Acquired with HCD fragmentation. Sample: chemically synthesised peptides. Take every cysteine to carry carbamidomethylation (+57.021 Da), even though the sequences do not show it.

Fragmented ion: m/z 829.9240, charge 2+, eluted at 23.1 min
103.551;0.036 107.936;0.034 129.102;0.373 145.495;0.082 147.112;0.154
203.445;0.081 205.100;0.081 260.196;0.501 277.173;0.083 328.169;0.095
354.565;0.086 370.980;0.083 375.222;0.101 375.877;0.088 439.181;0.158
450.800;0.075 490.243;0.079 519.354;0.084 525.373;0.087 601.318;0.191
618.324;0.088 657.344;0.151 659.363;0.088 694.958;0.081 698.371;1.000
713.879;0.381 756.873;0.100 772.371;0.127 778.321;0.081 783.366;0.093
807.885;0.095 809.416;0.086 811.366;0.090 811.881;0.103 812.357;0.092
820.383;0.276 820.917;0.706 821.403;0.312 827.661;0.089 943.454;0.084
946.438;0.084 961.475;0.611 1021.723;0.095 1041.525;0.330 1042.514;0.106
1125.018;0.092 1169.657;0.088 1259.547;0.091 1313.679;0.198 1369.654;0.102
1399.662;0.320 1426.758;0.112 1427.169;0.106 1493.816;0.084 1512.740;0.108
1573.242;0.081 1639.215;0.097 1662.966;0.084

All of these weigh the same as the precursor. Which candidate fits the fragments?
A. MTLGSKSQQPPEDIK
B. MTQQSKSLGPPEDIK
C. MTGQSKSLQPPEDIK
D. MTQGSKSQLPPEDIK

A, MTLGSKSQQPPEDIK. Matched b and y ions stand at 15 for A, 11 for B, 11 for C and 11 for D.

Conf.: near certain
Ions assigned: {"129.10": "y(1)-H2O", "147.11": "y(1)", "205.10": "a(2)", "260.20": "y(2)", "328.17": "b(3)-H2O", "375.22": "y(3)", "439.18": "PPED internal", "601.32": "y(5)", "618.32": "b(6)", "657.34": "y(12)^2", "698.37": "y(6)", "713.88": "y(13)^2", "756.87": "b(14)^2", "809.42": "y(7)-NH3", "820.92": "p-H2O^2", "821.40": "p-NH3^2", "943.45": "b(9)-H2O", "961.48": "b(9)", "1041.53": "y(9)", "1313.68": "y(12)", "1399.66": "b(13)", "1426.76": "y(13)", "1512.74": "b(14)"}